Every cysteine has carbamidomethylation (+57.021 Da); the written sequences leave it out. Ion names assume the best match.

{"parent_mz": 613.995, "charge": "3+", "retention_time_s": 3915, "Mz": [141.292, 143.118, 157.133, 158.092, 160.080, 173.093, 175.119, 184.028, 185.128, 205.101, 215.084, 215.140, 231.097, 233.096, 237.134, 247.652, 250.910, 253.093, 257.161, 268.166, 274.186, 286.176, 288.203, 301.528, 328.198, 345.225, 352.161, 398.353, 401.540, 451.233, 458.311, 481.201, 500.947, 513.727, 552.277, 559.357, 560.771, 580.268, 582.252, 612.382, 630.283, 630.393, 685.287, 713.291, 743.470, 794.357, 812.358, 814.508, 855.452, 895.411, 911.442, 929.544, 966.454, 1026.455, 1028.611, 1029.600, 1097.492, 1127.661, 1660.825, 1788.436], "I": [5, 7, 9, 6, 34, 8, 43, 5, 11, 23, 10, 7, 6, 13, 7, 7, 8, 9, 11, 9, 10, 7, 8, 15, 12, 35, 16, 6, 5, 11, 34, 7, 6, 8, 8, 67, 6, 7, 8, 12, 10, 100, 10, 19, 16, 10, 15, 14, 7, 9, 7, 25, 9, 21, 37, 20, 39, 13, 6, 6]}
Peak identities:
y1+: 175.119
y2+: 274.186
y3+: 345.225
y4+: 458.311
y5+: 559.357
y6+: 630.393
y7+: 743.470
y8+: 814.508
y9+: 929.544
y10+: 1028.611
y11+: 1127.661
b2+: 233.096
b6+: 713.291
b7+: 812.358
b8+: 911.442
b9+: 1026.455
b9++: 513.727
b10+: 1097.492
y1-NH3+: 158.092
y2-NH3+: 257.161
y3-NH3+: 328.198
y6-H2O+: 612.382
b2-H2O+: 215.084
b7-H2O+: 794.357
a2+: 205.101
internal AI-CO: 157.133
internal AT: 173.093
internal AI: 185.128
internal TL: 215.140
internal TE: 231.097
internal HV: 237.134
internal DH: 253.093
internal IAT-H2O: 268.166
internal IAT: 286.176
internal VDH: 352.161
internal VDHV: 451.233
internal EVDH: 481.201
Possible peptides: {"MTEVDHVVDAIATLAVR": 0.99}
Modified residues: none
Formula: C79H134N22O26S
Matched intensity: 77%
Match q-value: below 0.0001
Observed mass: 1838.963 Da
Residues the ladder does not order: M1-T2, E3-H6

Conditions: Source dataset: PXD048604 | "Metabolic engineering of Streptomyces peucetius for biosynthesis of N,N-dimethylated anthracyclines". Source organism: Streptomyces peucetius subsp. caesius. Protein cleavage by trypsin. Fragment spectra were generated by HCD and measured on Q Exactive HF.